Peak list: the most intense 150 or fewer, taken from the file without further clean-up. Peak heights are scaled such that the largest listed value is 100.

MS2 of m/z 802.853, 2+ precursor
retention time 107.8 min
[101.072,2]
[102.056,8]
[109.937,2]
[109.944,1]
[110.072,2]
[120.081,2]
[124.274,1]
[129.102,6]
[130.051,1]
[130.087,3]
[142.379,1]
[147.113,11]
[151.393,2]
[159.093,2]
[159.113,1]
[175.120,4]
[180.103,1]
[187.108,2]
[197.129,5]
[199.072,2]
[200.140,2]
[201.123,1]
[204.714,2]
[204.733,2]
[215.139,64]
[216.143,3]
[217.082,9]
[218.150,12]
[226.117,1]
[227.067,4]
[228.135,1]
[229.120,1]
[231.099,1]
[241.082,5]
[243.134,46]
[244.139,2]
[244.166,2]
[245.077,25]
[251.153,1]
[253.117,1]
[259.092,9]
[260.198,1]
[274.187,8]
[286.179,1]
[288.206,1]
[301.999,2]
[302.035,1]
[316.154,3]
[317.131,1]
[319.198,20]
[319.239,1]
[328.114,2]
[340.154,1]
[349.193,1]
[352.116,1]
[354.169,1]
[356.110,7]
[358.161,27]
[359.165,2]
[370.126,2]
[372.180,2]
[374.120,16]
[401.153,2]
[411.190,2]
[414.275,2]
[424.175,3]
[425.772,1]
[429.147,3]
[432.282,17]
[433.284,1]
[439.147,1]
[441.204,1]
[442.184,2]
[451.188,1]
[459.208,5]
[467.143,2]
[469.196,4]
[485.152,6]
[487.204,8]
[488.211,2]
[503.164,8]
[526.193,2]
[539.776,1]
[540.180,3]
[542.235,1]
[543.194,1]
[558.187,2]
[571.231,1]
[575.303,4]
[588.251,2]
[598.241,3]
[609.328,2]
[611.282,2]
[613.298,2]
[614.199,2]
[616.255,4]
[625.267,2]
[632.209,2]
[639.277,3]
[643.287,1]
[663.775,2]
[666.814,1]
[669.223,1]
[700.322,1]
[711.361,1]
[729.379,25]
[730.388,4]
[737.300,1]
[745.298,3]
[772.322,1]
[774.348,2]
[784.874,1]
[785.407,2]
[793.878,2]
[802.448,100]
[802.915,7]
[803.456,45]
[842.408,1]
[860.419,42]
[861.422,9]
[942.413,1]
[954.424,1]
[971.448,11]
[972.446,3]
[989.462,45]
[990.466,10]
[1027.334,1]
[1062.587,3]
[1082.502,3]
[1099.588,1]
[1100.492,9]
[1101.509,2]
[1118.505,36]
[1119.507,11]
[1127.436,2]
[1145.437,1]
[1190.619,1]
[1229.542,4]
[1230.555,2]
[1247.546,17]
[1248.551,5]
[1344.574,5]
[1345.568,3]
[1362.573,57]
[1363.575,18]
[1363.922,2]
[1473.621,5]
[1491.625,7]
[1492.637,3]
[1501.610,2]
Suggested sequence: LEDEEEMN[-17.0265]AELTAK
Confidence: more likely than not, 70%
Not ruled out: none
Interpreted peaks: imm(E) at 102.056 | y1-H2O at 129.102 | y1-NH3 at 130.087 | y1 at 147.113 | y2-H2O at 200.140 | y2-NH3 at 201.123 | a2 at 215.139 | a2 isotope at 216.143 | int(ED-CO) at 217.082 | y2 at 218.150 | int(ED-H2O) at 227.067 | int(EE-CO) at 231.099 | int(EE-H2O) at 241.082 | b2 at 243.134 | b2 isotope at 244.139 | int(ED) at 245.077 | int(EE) at 259.092 | int(LTA) at 286.179 | y3 at 319.198 | b3-H2O at 340.154 | int(EDE-H2O) at 356.110 | b3 at 358.161 | b3 isotope at 359.165 | int(EDE) at 374.120 | int(N[-17.0265]AEL) at 411.190 | y4-H2O at 414.275 | int(EMN[-17.0265]A) at 429.147 | y4 at 432.282 | y4 isotope at 433.284 | a4 at 459.208 | b4-H2O at 469.196 | b4 at 487.204 | b4 isotope at 488.211 | int(EDEE) at 503.164 | b5-H2O at 598.241 | y7-H2O at 711.361 | y7 at 729.379 | y7 isotope at 730.388 | y13-H2O++ at 737.300 | y8-H2O at 842.408 | y8 at 860.419 | y8 isotope at 861.422 | y9-H2O at 971.448 | y9-H2O isotope at 972.446 | y9 at 989.462 | y9 isotope at 990.466 | y10-H2O at 1100.492 | y10 at 1118.505 | y10 isotope at 1119.507 | y11-H2O at 1229.542 | y11-H2O isotope at 1230.555 | y11 at 1247.546 | y11 isotope at 1248.551 | y12-H2O at 1344.574 | y12-H2O isotope at 1345.568 | y12 at 1362.573 | y12 isotope at 1363.575 | y13 at 1491.625 | y13 isotope at 1492.637

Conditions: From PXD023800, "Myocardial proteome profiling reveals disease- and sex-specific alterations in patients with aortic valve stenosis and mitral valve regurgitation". Biological source: Homo sapiens. Sample conditions: run type: pooled QC; method: Q Exactive HF-X, label-free data-dependent acquisition, unfractionated. Digestion enzyme: trypsin. Fragmentation was carried out by HCD.